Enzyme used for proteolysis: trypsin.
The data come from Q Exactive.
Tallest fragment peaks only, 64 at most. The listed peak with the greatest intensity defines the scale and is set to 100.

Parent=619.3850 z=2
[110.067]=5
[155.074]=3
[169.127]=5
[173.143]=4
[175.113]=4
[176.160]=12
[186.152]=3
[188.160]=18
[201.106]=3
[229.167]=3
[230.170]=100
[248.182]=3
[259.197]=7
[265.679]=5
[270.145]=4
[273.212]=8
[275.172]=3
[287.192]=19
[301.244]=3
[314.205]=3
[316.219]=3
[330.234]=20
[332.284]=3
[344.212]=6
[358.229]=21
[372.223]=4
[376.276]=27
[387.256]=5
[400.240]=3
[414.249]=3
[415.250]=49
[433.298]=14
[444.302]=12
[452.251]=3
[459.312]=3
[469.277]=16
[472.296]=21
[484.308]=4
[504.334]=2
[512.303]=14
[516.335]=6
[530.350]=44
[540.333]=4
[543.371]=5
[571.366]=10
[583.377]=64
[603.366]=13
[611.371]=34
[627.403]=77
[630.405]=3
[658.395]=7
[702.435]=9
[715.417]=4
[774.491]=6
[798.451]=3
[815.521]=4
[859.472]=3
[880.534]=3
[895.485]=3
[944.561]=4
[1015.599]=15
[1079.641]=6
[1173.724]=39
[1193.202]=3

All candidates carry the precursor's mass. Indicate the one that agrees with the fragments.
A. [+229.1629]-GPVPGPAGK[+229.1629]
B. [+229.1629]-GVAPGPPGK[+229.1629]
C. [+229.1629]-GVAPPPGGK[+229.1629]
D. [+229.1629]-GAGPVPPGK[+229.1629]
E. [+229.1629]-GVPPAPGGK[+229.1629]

D, peptide [+229.1629]-GAGPVPPGK[+229.1629]. For the b and y ions, the match counts are 5 for A, 7 for B, 3 for C, 10 for D and 4 for E.

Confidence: 99%
Annotated peaks: cleaved tag (230.170) | a1 (259.197) | b1 (287.192) | y4++ (314.205) | a2 (330.234) | b2 (358.229) | y1 (376.276) | a3 (387.256) | b3 (415.250) | y2 (433.298) | a4 (484.308) | b4 (512.303) | y3 (530.350) | a5 (583.377) | b5 (611.371) | y4 (627.403)